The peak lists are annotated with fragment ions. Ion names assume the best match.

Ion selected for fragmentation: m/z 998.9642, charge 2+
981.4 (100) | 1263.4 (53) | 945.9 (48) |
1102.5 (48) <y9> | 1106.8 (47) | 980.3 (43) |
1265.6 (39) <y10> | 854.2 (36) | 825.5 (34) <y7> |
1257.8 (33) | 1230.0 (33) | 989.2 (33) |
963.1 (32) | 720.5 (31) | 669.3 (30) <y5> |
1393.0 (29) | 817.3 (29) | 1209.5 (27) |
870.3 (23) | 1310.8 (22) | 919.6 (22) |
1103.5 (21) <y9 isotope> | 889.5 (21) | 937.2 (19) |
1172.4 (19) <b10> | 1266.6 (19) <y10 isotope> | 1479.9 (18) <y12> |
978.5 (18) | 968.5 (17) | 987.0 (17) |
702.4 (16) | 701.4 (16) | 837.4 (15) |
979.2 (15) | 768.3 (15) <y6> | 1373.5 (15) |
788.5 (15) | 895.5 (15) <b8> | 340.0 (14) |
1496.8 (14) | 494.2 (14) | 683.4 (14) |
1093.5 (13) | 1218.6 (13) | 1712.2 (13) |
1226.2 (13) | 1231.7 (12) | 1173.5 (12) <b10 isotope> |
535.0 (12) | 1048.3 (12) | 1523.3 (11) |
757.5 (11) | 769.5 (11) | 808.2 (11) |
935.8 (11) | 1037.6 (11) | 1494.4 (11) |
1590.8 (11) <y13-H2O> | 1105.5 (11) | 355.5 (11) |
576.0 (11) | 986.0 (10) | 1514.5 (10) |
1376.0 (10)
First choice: SAVMELTYNYGVTEYEK (very high, 99%)
Mods: none
Formula: C89H133N19O31S
Precursor error: +0.1 ppm
Cleavages seen: 6 of 16
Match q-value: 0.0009
Protein match: Lactoylglutathione lyase (KP509_04G088800, A0A8T2V280)
Protein positions: 286-302
Species: Ceratopteris richardii
Residues the ladder does not order: S1-E5, L6-T7, N9-Y10, T13-K17

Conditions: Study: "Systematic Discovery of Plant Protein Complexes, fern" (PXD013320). Sample origin: Ceratopteris richardii. Protease used: trypsin. The mass spectrometer was Orbitrap Fusion. The fragment scans are low resolution (about ±0.5 m/z).